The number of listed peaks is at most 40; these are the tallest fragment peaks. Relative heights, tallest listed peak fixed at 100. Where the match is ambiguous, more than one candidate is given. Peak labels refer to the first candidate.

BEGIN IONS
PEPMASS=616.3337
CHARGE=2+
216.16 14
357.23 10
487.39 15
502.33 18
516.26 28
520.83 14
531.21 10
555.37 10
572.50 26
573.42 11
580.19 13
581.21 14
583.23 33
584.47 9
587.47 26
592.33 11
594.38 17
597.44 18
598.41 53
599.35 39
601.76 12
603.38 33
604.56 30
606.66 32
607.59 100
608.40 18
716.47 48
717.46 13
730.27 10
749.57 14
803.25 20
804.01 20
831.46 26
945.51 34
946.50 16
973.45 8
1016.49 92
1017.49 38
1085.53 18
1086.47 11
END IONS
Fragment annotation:
m/z 502.33: y4
m/z 603.38: y5
m/z 716.47: y6
m/z 831.46: y7
m/z 945.51: y8
m/z 1016.49: y9
m/z 216.16: b2
m/z 516.26: b5
m/z 730.27: b7
m/z 1085.53: b10
m/z 607.59: p-H2O²⁺
m/z 717.46: y6 M+1
m/z 946.50: y8 M+1
m/z 1017.49: y9 M+1
m/z 1086.47: b10 M+1
First choice: SKANDLTNQLK (confidence 99%)
PTMs: none; Theoretical neutral mass: 1230.6568 Da; Precursor mass error: -3.2 ppm; Backbone bonds with an ion: 7 of 10; Observed mass: 1230.653 Da; Stretches of unproven order: S1-K2, N8-L10

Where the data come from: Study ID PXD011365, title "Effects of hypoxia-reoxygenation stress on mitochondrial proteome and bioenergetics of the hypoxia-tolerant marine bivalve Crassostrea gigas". The sample comes from Magallana gigas. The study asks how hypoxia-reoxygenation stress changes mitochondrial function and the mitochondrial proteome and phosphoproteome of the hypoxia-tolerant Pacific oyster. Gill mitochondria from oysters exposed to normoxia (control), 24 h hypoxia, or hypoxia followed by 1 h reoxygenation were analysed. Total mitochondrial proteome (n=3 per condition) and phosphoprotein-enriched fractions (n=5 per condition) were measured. Experimental condition: material: gill mitochondria; extract: phosphoprotein-enriched mitochondrial proteins. enzyme=trypsin. Expect fragment mass errors of up to 0.5 m/z.